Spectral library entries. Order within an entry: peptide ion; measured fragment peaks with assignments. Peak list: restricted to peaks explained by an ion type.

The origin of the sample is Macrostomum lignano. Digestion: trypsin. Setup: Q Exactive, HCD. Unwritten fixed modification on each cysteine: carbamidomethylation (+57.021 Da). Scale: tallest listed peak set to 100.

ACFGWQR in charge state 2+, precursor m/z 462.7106
101.071 | 9 imm Q; 112.087 | 4 imm R-NH3;
120.081 | 100 imm F; 133.043 | 14 imm C(cam);
158.092 | 8 y1-NH3; 159.092 | 29 imm W;
175.119 | 37 y1; 204.080 | 12 a2;
232.075 | 24 b2; 286.151 | 15 y2-NH3;
303.177 | 10 y2; 472.231 | 4 y3-NH3;
489.255 | 6 y3; 546.278 | 37 y4;
676.317 | 3 y5-NH3; 693.348 | 46 y5
Est. probability: 98%

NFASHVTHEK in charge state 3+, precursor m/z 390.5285
102.056 | 12 imm E; 110.072 | 100 imm H;
120.081 | 60 imm F; 129.102 | 52 y1-H2O;
130.086 | 26 y1-NH3; 131.082 | 7 int(AS-CO);
147.113 | 31 y1; 159.077 | 5 int(AS);
197.104 | 7 int(SH-CO); 207.088 | 3 int(SH-H2O);
207.112 | 4 y3(2+); 209.140 | 6 int(HV-CO);
225.098 | 26 int(SH); 234.124 | 24 a2;
237.135 | 7 int(HV); 239.114 | 12 int(TH);
245.092 | 5 b2-NH3; 258.145 | 16 y2-H2O;
267.109 | 9 int(HE); 276.156 | 10 y2;
278.125 | 6 int(ASH-H2O); 296.135 | 9 int(ASH);
320.172 | 7 int(HVT-H2O); 324.167 | 7 int(SHV);
338.183 | 5 int(HVT); 366.693 | 6 y6-H2O(2+);
368.157 | 8 int(THE); 375.698 | 31 y6(2+);
395.204 | 6 y3-H2O; 410.209 | 9 y7-H2O(2+);
413.215 | 13 y3; 419.214 | 37 y7(2+);
445.727 | 7 y8-H2O(2+); 454.733 | 22 y8(2+);
467.225 | 5 int(VTHE); 496.252 | 5 y4-H2O;
514.262 | 23 y4; 595.321 | 4 y5-H2O;
613.331 | 23 y5; 837.421 | 3 y7
Est. probability: 99%

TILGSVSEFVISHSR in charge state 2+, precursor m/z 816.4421
102.055 | 1 imm E; 110.072 | 8 imm H;
120.081 | 21 imm F; 143.118 | 4 int(LG-CO);
159.113 | 4 int(SV-CO); 169.097 | 2 int(SV-H2O);
171.113 | 5 int(LG); 173.128 | 2 int(IS-CO);
175.119 | 8 y1; 183.113 | 2 int(IS-H2O);
185.165 | 3 int(VI-CO); 187.107 | 2 int(SV);
187.144 | 100 a2; 197.128 | 3 b2-H2O;
199.181 | 3 int(IL-CO); 201.123 | 4 int(IS);
213.160 | 3 int(VI); 215.140 | 37 b2;
217.082 | 2 int(SE); 225.098 | 2 int(SH);
227.175 | 2 int(IL); 240.134 | 8 int(LGS-H2O);
258.145 | 5 int(LGS); 262.151 | 6 y2;
300.191 | 4 int(VIS); 310.212 | 2 b3-H2O;
328.223 | 4 b3; 364.151 | 2 int(SEF);
367.235 | 2 b4-H2O; 382.182 | 1 y3-NH3;
385.245 | 2 b4; 399.209 | 6 y3;
454.266 | 3 b5-H2O; 469.216 | 2 y4-NH3;
486.242 | 16 y4; 531.276 | 2 y9(2+);
582.296 | 1 y5-NH3; 599.327 | 11 y5;
652.833 | 2 y12(2+); 698.394 | 8 y6;
709.376 | 5 y13(2+); 845.464 | 9 y7;
974.505 | 6 y8; 1061.539 | 21 y9;
1160.608 | 4 y10; 1247.634 | 2 y11;
1248.641 | 3 y11+i; 1304.663 | 9 y12;
1417.743 | 5 y13
Est. probability: 99%

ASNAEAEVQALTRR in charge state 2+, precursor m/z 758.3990
101.072 | 15 imm Q; 102.055 | 11 imm E;
112.087 | 18 imm R-NH3; 131.082 | 8 a2;
158.093 | 12 y1-NH3; 159.077 | 14 b2;
175.119 | 100 y1; 255.109 | 11 b3-H2O;
272.124 | 8 int(AEA); 273.120 | 39 b3;
315.130 | 9 int(NAE); 316.161 | 14 a4;
344.157 | 32 b4; 415.242 | 14 y3-NH3;
422.262 | 32 y7(2+); 455.190 | 10 b5-H2O;
456.172 | 10 b5-NH3; 473.199 | 15 b5;
486.784 | 8 y8(2+); 522.302 | 57 y9(2+);
528.325 | 12 y4-NH3; 586.823 | 7 y10(2+);
599.364 | 18 y5-NH3; 616.390 | 8 y5;
622.345 | 11 y11(2+); 656.254 | 8 b7-NH3;
670.850 | 8 y12-NH3(2+); 679.363 | 13 y12(2+);
722.879 | 14 y13(2+); 727.425 | 30 y6-NH3;
744.449 | 7 y6; 749.393 | 60 p-H2O(2+);
826.493 | 21 y7-NH3; 843.517 | 13 y7;
955.532 | 25 y8-NH3; 1026.570 | 39 y9-NH3;
1043.602 | 12 y9; 1155.613 | 21 y10-NH3;
1172.640 | 8 y10; 1226.647 | 8 y11-NH3;
1341.680 | 18 b13
Est. probability: 99%